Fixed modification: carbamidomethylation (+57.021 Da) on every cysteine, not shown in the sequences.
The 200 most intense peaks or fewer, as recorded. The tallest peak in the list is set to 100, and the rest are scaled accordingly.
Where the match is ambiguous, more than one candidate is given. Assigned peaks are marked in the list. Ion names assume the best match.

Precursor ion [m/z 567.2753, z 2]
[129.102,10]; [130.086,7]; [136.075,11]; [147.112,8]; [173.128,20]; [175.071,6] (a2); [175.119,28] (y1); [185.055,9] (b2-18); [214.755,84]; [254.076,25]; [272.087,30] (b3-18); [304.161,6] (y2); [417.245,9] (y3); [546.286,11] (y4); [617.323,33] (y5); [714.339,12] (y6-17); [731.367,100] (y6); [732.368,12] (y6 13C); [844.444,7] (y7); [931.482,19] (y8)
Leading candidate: DSSINAELER
Probability: 0.99
Also possible: -
Chemical formula: C45H76N14O20; Precursor mass error: +0.0 ppm; Backbone bonds with an ion: 8 of 9; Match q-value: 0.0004; Neutral mass: 1132.536 Da

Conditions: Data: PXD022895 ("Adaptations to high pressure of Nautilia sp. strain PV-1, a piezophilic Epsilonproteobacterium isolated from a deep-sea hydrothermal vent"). Taxonomy: Nautilia sp. PV-1. Cells lysed in Laemmli buffer with sonication and urea, SDS-PAGE gel bands trypsin-digested, peptides desalted on a precolumn and separated on a 75 µm nano column; label-free spectral counting on Q Exactive HF with nanoelectrospray. Sample conditions: strain: PV-1; material: cells; genome: NZ_CP026530. Proteins were proteolysed with trypsin. MS instrument: Q Exactive HF.